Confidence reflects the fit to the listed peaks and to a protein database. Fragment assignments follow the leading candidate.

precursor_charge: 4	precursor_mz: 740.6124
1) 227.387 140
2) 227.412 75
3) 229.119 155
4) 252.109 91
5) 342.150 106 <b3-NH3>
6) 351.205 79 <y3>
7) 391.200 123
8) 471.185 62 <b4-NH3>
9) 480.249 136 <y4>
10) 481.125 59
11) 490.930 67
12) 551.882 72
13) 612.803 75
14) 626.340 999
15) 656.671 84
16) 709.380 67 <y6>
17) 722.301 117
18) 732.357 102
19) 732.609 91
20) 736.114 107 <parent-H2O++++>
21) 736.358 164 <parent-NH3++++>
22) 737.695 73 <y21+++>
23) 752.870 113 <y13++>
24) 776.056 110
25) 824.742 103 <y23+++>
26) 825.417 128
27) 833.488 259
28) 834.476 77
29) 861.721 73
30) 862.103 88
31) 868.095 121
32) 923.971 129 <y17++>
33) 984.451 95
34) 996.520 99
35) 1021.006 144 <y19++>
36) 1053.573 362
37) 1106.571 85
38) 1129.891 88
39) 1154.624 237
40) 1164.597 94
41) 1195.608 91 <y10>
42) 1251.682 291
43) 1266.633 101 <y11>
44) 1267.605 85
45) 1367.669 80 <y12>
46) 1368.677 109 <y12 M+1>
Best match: QMVEFNGLGHSAAIHTADEELTKEFGK (good, 90%)
Elemental formula: C129H199N35O43S | Precursor mass error: +0.8 ppm | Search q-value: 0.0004 | Protein match: Aldehyde-alcohol dehydrogenase (adhE, A0A0H2ZM56) | Measured neutral mass: 2958.420 Da

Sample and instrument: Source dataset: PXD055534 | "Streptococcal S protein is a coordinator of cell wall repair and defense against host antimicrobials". The sample originates from Streptococcus pneumoniae D39. Experimental condition: strain: D39; material: cell lysate; medium: C+Y medium; time: exponential phase (OD600 0.2); extract: GFP-Trap pull-down. Enzyme: trypsin. What were the spectra measured on? Orbitrap Exploris 480.